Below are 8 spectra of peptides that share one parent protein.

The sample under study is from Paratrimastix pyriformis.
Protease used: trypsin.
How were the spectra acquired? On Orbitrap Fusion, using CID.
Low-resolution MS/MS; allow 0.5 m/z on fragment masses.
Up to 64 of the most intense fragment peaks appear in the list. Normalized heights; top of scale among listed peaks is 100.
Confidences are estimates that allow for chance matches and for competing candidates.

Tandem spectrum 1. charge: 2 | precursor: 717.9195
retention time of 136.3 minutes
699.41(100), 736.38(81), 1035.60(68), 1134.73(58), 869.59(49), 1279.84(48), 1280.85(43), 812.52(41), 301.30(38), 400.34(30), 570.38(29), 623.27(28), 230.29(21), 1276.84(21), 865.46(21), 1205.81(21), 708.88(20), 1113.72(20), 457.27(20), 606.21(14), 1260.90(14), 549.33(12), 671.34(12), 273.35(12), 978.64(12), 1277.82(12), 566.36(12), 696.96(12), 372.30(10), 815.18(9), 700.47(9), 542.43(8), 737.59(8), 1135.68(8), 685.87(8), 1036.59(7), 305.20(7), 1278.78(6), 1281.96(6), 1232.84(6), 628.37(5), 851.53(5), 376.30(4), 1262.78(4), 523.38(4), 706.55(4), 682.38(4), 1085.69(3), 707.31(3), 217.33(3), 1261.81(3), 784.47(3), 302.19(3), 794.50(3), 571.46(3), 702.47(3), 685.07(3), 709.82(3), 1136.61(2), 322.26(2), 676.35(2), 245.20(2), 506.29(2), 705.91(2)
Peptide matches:
- [TMT6plex]-AVGLELGPFFR (99%)
Peak assignments:
699.41(100) b_5, 736.38(81) y_6, 1035.60(68) y_9, 1134.73(58) y_10, 869.59(49) b_7, 1279.84(48) ?, 1280.85(43) ?, 812.52(41) b_6, 301.30(38) b_1, 400.34(30) b_2, 570.38(29) b_4, 623.27(28) y_5, 230.29(21) ?, 1276.84(21) ?, 865.46(21) y_7, 1205.81(21) ?, 708.88(20) precursor-H2O++, 1113.72(20) b_9, 457.27(20) b_3, 606.21(14) ?, 1260.90(14) b_10, 549.33(12) y_4-NH3, 671.34(12) ?, 273.35(12) a_1, 978.64(12) y_8, 1277.82(12) ?, 566.36(12) y_4, 696.96(12) ?, 372.30(10) a_2, 815.18(9) ?, 700.47(9) b_5 M+1, 542.43(8) a_4, 737.59(8) ?, 1135.68(8) y_10 M+1, 685.87(8) ?, 1036.59(7) y_9 M+1, 305.20(7) y_2-NH3, 1278.78(6) ?, 1281.96(6) ?, 1232.84(6) a_10, 628.37(5) ?, 851.53(5) b_7-H2O, 376.30(4) ?, 1262.78(4) ?, 523.38(4) ?, 706.55(4) ?, 682.38(4) ?, 1085.69(3) a_9, 707.31(3) ?, 217.33(3) ?, 1261.81(3) b_10 M+1, 784.47(3) a_6, 302.19(3) ?, 794.50(3) b_6-H2O, 571.46(3) b_4 M+1, 702.47(3) ?, 685.07(3) ?, 709.82(3) ?, 1136.61(2) ?, 322.26(2) y_2, 676.35(2) ?, 245.20(2) ?, 506.29(2) ?, 705.91(2) ?

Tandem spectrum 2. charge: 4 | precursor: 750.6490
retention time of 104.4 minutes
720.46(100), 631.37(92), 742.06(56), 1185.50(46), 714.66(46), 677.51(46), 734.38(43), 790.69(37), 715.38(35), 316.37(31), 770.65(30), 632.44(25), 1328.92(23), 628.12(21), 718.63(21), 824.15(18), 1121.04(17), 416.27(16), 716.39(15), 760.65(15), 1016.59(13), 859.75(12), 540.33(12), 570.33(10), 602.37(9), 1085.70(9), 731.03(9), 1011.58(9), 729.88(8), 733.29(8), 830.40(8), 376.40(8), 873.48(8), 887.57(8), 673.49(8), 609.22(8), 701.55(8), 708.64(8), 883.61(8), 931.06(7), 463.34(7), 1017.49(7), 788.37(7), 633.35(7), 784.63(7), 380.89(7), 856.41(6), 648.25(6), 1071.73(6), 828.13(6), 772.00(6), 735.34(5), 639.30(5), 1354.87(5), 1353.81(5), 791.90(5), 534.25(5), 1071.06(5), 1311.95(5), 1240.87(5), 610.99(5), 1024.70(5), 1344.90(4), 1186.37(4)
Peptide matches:
- [TMT6plex]-C[Carbamidomethyl]PDLPAQQDVWDEK[TMT6plex]VEPASK[TMT6plex] (99%)
Peak assignments:
720.46(100) ?, 631.37(92) y_4, 742.06(56) ?, 1185.50(46) b_16++, 714.66(46) ?, 677.51(46) b_10++, 734.38(43) ?, 790.69(37) ?, 715.38(35) b_4, 316.37(31) y_4++, 770.65(30) b_11++, 632.44(25) y_4 M+1, 1328.92(23) y_8-NH3, 628.12(21) b_9++, 718.63(21) ?, 824.15(18) y_10++, 1121.04(17) b_15++, 416.27(16) ?, 716.39(15) b_4 M+1, 760.65(15) y_5, 1016.59(13) ?, 859.75(12) y_6, 540.33(12) ?, 570.33(10) b_8++, 602.37(9) b_3, 1085.70(9) y_15-H2O++, 731.03(9) y_9++, 1011.58(9) b_7, 729.88(8) ?, 733.29(8) ?, 830.40(8) ?, 376.40(8) y_1, 873.48(8) y_11++, 887.57(8) ?, 673.49(8) y_8++, 609.22(8) y_7++, 701.55(8) ?, 708.64(8) ?, 883.61(8) ?, 931.06(7) y_12++, 463.34(7) y_2, 1017.49(7) ?, 788.37(7) ?, 633.35(7) ?, 784.63(7) ?, 380.89(7) y_5++, 856.41(6) ?, 648.25(6) ?, 1071.73(6) ?, 828.13(6) b_12++, 772.00(6) ?, 735.34(5) ?, 639.30(5) ?, 1354.87(5) b_10 M+1, 1353.81(5) b_10, 791.90(5) ?, 534.25(5) y_3, 1071.06(5) b_14++, 1311.95(5) ?, 1240.87(5) ?, 610.99(5) ?, 1024.70(5) ?, 1344.90(4) ?, 1186.37(4) ?

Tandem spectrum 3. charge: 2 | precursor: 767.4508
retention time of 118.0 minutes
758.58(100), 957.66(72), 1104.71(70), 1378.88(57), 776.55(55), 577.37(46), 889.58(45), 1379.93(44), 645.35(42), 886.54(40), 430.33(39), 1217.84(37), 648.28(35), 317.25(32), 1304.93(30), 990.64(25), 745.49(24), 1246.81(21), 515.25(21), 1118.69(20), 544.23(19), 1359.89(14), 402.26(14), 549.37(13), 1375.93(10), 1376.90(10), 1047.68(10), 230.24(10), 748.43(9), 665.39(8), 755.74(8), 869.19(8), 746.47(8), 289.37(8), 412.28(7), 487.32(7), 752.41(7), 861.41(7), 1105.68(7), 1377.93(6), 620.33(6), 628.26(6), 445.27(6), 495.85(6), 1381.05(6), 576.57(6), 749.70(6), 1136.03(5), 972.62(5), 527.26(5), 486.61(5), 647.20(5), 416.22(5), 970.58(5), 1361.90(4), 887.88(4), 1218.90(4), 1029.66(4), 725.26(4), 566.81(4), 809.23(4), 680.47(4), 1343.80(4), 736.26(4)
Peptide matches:
- [TMT6plex]-SLFAQITGAQLR (99%)
Peak assignments:
758.58(100) ?, 957.66(72) y_9, 1104.71(70) y_10, 1378.88(57) ?, 776.55(55) b_5, 577.37(46) b_3, 889.58(45) b_6, 1379.93(44) ?, 645.35(42) y_6, 886.54(40) y_8, 430.33(39) b_2, 1217.84(37) y_11, 648.28(35) b_4, 317.25(32) b_1, 1304.93(30) ?, 990.64(25) b_7, 745.49(24) ?, 1246.81(21) b_10, 515.25(21) ?, 1118.69(20) b_9, 544.23(19) y_5, 1359.89(14) b_11, 402.26(14) a_2, 549.37(13) a_3, 1375.93(10) ?, 1376.90(10) ?, 1047.68(10) b_8, 230.24(10) ?, 748.43(9) a_5, 665.39(8) ?, 755.74(8) ?, 869.19(8) ?, 746.47(8) ?, 289.37(8) a_1, 412.28(7) b_2-H2O, 487.32(7) y_4, 752.41(7) ?, 861.41(7) ?, 1105.68(7) y_10 M+1, 1377.93(6) ?, 620.33(6) a_4, 628.26(6) y_6-NH3, 445.27(6) ?, 495.85(6) ?, 1381.05(6) ?, 576.57(6) ?, 749.70(6) ?, 1136.03(5) ?, 972.62(5) b_7-H2O, 527.26(5) y_5-NH3, 486.61(5) ?, 647.20(5) ?, 416.22(5) y_3, 970.58(5) ?, 1361.90(4) ?, 887.88(4) ?, 1218.90(4) y_11 M+1, 1029.66(4) b_8-H2O, 725.26(4) ?, 566.81(4) ?, 809.23(4) ?, 680.47(4) ?, 1343.80(4) ?, 736.26(4) ?

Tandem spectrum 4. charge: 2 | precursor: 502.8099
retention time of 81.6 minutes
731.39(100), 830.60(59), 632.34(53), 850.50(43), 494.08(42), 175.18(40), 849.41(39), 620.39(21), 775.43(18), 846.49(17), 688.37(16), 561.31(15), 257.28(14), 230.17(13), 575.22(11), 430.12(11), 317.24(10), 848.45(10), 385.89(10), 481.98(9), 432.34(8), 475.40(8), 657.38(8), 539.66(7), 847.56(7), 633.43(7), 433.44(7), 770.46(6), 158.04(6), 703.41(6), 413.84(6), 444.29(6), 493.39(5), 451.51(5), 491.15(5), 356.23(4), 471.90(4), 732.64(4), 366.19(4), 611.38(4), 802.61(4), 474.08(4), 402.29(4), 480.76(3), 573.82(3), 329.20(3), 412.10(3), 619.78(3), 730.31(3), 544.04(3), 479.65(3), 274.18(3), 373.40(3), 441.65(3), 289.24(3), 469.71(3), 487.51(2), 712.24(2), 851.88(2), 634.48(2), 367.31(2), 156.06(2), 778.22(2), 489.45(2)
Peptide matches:
- [TMT6plex]-SLMAVVR (99%)
Peak assignments:
731.39(100) b_5, 830.60(59) b_6, 632.34(53) b_4, 850.50(43) ?, 494.08(42) precursor-H2O++, 175.18(40) y_1, 849.41(39) ?, 620.39(21) ?, 775.43(18) ?, 846.49(17) ?, 688.37(16) y_6, 561.31(15) b_3, 257.28(14) y_2-NH3, 230.17(13) ?, 575.22(11) y_5, 430.12(11) b_2, 317.24(10) b_1, 848.45(10) ?, 385.89(10) ?, 481.98(9) ?, 432.34(8) ?, 475.40(8) ?, 657.38(8) ?, 539.66(7) ?, 847.56(7) ?, 633.43(7) b_4 M+1, 433.44(7) ?, 770.46(6) ?, 158.04(6) y_1-NH3, 703.41(6) ?, 413.84(6) ?, 444.29(6) y_4, 493.39(5) ?, 451.51(5) ?, 491.15(5) ?, 356.23(4) y_3-NH3, 471.90(4) ?, 732.64(4) ?, 366.19(4) ?, 611.38(4) ?, 802.61(4) ?, 474.08(4) ?, 402.29(4) a_2, 480.76(3) ?, 573.82(3) ?, 329.20(3) ?, 412.10(3) ?, 619.78(3) ?, 730.31(3) ?, 544.04(3) ?, 479.65(3) ?, 274.18(3) y_2, 373.40(3) y_3, 441.65(3) ?, 289.24(3) a_1, 469.71(3) ?, 487.51(2) ?, 712.24(2) ?, 851.88(2) ?, 634.48(2) ?, 367.31(2) ?, 156.06(2) ?, 778.22(2) ?, 489.45(2) ?

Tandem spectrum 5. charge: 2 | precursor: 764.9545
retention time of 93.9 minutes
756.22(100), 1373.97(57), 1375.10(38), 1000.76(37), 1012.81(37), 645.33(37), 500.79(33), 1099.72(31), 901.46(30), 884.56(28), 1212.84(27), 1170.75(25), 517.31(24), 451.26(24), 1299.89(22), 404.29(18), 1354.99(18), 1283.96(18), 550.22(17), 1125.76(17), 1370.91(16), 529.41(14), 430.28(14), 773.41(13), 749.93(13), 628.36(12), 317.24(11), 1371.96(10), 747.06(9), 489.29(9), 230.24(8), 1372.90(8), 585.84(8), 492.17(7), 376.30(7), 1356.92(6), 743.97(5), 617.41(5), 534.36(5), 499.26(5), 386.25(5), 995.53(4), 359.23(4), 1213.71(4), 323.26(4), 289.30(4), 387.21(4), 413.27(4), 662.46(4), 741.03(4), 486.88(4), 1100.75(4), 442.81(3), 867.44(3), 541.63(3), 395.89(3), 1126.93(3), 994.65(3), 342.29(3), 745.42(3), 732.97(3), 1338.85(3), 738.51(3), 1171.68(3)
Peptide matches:
- [TMT6plex]-SSLQQQVVALAR (99%)
Peak assignments:
756.22(100) precursor-H2O++, 1373.97(57) ?, 1375.10(38) ?, 1000.76(37) b_7, 1012.81(37) y_9, 645.33(37) b_4, 500.79(33) ?, 1099.72(31) b_8, 901.46(30) b_6, 884.56(28) y_8, 1212.84(27) y_11, 1170.75(25) b_9, 517.31(24) b_3, 451.26(24) ?, 1299.89(22) ?, 404.29(18) b_2, 1354.99(18) b_11, 1283.96(18) b_10, 550.22(17) ?, 1125.76(17) y_10, 1370.91(16) ?, 529.41(14) y_5, 430.28(14) y_4, 773.41(13) b_5, 749.93(13) ?, 628.36(12) y_6 or b_4-NH3, 317.24(11) b_1, 1371.96(10) ?, 747.06(9) ?, 489.29(9) a_3, 230.24(8) ?, 1372.90(8) ?, 585.84(8) ?, 492.17(7) ?, 376.30(7) a_2, 1356.92(6) ?, 743.97(5) ?, 617.41(5) a_4, 534.36(5) ?, 499.26(5) b_3-H2O, 386.25(5) b_2-H2O, 995.53(4) y_9-NH3, 359.23(4) y_3, 1213.71(4) y_11 M+1, 323.26(4) ?, 289.30(4) a_1, 387.21(4) ?, 413.27(4) y_4-NH3, 662.46(4) ?, 741.03(4) ?, 486.88(4) ?, 1100.75(4) b_8 M+1, 442.81(3) y_8++, 867.44(3) y_8-NH3, 541.63(3) ?, 395.89(3) ?, 1126.93(3) y_10 M+1, 994.65(3) y_9-H2O, 342.29(3) y_3-NH3, 745.42(3) a_5, 732.97(3) ?, 1338.85(3) ?, 738.51(3) y_7-H2O, 1171.68(3) b_9 M+1

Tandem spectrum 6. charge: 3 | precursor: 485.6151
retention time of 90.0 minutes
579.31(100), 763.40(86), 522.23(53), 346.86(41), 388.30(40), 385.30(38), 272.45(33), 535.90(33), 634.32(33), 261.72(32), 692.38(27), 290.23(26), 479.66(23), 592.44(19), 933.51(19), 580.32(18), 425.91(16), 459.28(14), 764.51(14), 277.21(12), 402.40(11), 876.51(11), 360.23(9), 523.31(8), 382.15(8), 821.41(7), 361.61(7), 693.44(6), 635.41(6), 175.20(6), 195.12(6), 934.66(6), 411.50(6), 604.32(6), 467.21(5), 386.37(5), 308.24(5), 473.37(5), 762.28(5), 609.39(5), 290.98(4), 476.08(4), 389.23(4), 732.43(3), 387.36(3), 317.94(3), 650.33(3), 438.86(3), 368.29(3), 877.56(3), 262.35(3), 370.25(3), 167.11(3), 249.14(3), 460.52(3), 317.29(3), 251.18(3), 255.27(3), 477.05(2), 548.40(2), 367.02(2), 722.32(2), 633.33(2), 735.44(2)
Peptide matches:
- [TMT6plex]-SAVFEIGHLPR (99%)
Peak assignments:
579.31(100) y_5, 763.40(86) b_5, 522.23(53) y_4, 346.86(41) y_6++, 388.30(40) b_2, 385.30(38) y_3, 272.45(33) ?, 535.90(33) b_8++, 634.32(33) b_4, 261.72(32) y_4++, 692.38(27) y_6, 290.23(26) y_5++, 479.66(23) precursor-H2O+++, 592.44(19) b_9++, 933.51(19) b_7, 580.32(18) y_5 M+1, 425.91(16) ?, 459.28(14) a_3, 764.51(14) b_5 M+1, 277.21(12) ?, 402.40(11) y_7-H2O++, 876.51(11) b_6, 360.23(9) a_2, 523.31(8) y_4 M+1, 382.15(8) b_5++, 821.41(7) y_7, 361.61(7) ?, 693.44(6) y_6 M+1, 635.41(6) b_4 M+1, 175.20(6) y_1, 195.12(6) ?, 934.66(6) b_7 M+1, 411.50(6) ?, 604.32(6) ?, 467.21(5) b_7++, 386.37(5) y_3 M+1, 308.24(5) ?, 473.37(5) ?, 762.28(5) ?, 609.39(5) ?, 290.98(4) ?, 476.08(4) ?, 389.23(4) b_2 M+1, 732.43(3) ?, 387.36(3) ?, 317.94(3) ?, 650.33(3) ?, 438.86(3) b_6++, 368.29(3) ?, 877.56(3) b_6 M+1, 262.35(3) ?, 370.25(3) b_2-H2O, 167.11(3) ?, 249.14(3) ?, 460.52(3) ?, 317.29(3) b_1, 251.18(3) ?, 255.27(3) ?, 477.05(2) ?, 548.40(2) ?, 367.02(2) ?, 722.32(2) ?, 633.33(2) ?, 735.44(2) ?

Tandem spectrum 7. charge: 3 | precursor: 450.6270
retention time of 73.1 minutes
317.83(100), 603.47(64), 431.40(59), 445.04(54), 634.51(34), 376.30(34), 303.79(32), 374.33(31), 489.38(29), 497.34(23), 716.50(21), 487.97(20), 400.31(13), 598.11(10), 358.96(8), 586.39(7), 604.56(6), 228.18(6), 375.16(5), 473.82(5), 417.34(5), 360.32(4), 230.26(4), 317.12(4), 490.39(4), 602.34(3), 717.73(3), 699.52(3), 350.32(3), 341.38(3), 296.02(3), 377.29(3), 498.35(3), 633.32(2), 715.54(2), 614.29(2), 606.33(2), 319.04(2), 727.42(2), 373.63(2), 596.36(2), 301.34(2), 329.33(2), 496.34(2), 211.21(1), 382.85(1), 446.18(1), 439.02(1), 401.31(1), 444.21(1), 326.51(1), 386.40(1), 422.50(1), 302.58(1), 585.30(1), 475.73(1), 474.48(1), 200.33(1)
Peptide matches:
- [TMT6plex]-VAPHLNLK[TMT6plex] (99%)
Peak assignments:
317.83(100) b_4++, 603.47(64) y_3, 431.40(59) b_6++, 445.04(54) precursor-H2O+++, 634.51(34) b_4, 376.30(34) y_1, 303.79(32) ?, 374.33(31) b_5++, 489.38(29) y_2, 497.34(23) b_3, 716.50(21) y_4, 487.97(20) b_7++, 400.31(13) b_2, 598.11(10) ?, 358.96(8) y_4++, 586.39(7) y_3-NH3, 604.56(6) y_3 M+1, 228.18(6) ?, 375.16(5) ?, 473.82(5) ?, 417.34(5) ?, 360.32(4) ?, 230.26(4) ?, 317.12(4) ?, 490.39(4) y_2 M+1, 602.34(3) ?, 717.73(3) ?, 699.52(3) y_4-NH3, 350.32(3) ?, 341.38(3) ?, 296.02(3) ?, 377.29(3) y_1 M+1, 498.35(3) b_3 M+1, 633.32(2) ?, 715.54(2) ?, 614.29(2) ?, 606.33(2) ?, 319.04(2) ?, 727.42(2) ?, 373.63(2) ?, 596.36(2) ?, 301.34(2) ?, 329.33(2) ?, 496.34(2) ?, 211.21(1) ?, 382.85(1) ?, 446.18(1) ?, 439.02(1) ?, 401.31(1) b_2 M+1, 444.21(1) ?, 326.51(1) ?, 386.40(1) ?, 422.50(1) ?, 302.58(1) ?, 585.30(1) ?, 475.73(1) ?, 474.48(1) ?, 200.33(1) ?

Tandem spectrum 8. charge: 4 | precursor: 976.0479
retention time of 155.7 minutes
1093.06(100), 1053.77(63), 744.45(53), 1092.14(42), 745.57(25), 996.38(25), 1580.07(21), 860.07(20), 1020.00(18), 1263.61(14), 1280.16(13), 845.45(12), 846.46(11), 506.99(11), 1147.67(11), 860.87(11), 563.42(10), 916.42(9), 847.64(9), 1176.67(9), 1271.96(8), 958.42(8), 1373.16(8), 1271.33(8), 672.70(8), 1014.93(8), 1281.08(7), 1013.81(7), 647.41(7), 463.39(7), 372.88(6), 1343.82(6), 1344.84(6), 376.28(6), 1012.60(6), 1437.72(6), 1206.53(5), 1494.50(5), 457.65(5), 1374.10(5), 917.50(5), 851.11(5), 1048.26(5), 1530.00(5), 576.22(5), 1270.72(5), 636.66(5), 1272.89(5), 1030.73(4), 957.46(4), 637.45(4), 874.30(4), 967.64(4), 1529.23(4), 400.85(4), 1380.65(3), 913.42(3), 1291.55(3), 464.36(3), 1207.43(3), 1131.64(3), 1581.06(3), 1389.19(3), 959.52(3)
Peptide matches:
- [TMT6plex]-AGQDQALVIFAPSSEVALRPMLGYQLATPALSK[TMT6plex] (99%)
Peak assignments:
1093.06(100) ?, 1053.77(63) ?, 744.45(53) y_5, 1092.14(42) b_19++, 745.57(25) y_5 M+1, 996.38(25) ?, 1580.07(21) ?, 860.07(20) y_14++, 1020.00(18) ?, 1263.61(14) ?, 1280.16(13) y_22++, 845.45(12) y_6, 846.46(11) ?, 506.99(11) b_8++, 1147.67(11) ?, 860.87(11) ?, 563.42(10) b_9++, 916.42(9) y_7, 847.64(9) ?, 1176.67(9) ?, 1271.96(8) ?, 958.42(8) ?, 1373.16(8) ?, 1271.33(8) ?, 672.70(8) ?, 1014.93(8) ?, 1281.08(7) ?, 1013.81(7) ?, 647.41(7) y_4, 463.39(7) y_2, 372.88(6) y_5++, 1343.82(6) b_11, 1344.84(6) b_11 M+1, 376.28(6) y_1, 1012.60(6) ?, 1437.72(6) ?, 1206.53(5) ?, 1494.50(5) ?, 457.65(5) ?, 1374.10(5) ?, 917.50(5) y_7 M+1, 851.11(5) ?, 1048.26(5) ?, 1530.00(5) ?, 576.22(5) y_3, 1270.72(5) ?, 636.66(5) ?, 1272.89(5) ?, 1030.73(4) ?, 957.46(4) b_17++, 637.45(4) ?, 874.30(4) ?, 967.64(4) ?, 1529.23(4) ?, 400.85(4) ?, 1380.65(3) ?, 913.42(3) b_7, 1291.55(3) ?, 464.36(3) ?, 1207.43(3) ?, 1131.64(3) ?, 1581.06(3) ?, 1389.19(3) ?, 959.52(3) ?

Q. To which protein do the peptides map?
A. Narbonolide/10-deoxymethynolide synthase PikA1 (PAPYR_8948, A0ABQ8U9J5).